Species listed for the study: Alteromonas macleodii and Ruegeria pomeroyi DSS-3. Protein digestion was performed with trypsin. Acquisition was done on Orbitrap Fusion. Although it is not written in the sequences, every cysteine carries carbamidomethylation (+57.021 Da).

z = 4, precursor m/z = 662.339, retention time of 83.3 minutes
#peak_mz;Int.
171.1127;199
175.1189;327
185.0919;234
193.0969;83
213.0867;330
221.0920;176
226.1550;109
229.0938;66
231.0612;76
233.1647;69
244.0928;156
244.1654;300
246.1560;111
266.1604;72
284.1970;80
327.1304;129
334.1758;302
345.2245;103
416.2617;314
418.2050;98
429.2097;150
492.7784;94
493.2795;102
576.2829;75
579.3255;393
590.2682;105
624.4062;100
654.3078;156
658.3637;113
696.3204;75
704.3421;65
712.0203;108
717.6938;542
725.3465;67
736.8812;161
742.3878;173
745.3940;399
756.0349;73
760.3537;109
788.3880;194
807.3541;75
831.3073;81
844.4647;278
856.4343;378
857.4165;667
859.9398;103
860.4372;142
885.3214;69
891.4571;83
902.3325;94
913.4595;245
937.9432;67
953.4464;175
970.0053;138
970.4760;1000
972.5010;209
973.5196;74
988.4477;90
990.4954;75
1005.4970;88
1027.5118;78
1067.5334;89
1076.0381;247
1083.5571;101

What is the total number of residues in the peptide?
24 residues long.

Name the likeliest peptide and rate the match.
* LGLPDPDNIGERYPHQVSGGQLQR [0.99]

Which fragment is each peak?
717.6938 -> y19^3, 745.3940 -> y7, 856.4343 -> y15^2, 175.1189 -> y1, 416.2617 -> y3, 844.4647 -> y8, 1076.0381 -> y19^2, 171.1127 -> b2, 788.3880 -> y21^3, 970.0053 -> y17^2, 327.1304 -> int PDN, 658.3637 -> y6, 1067.5334 -> y19-NH3^2, 284.1970 -> b3, 1027.5118 -> y18^2, 756.0349 -> y20^3
Probable second peptide in the scan: DQSNGVDDAIGGNYYAVAR, 3+, precursor 662.30. Ions: 244.0928 -> b2, 246.1560 -> y2, 345.2245 -> y3, 579.3255 -> y5, 742.3878 -> y6, 831.3073 -> b8, 970.4760 -> y9, 1083.5571 -> y10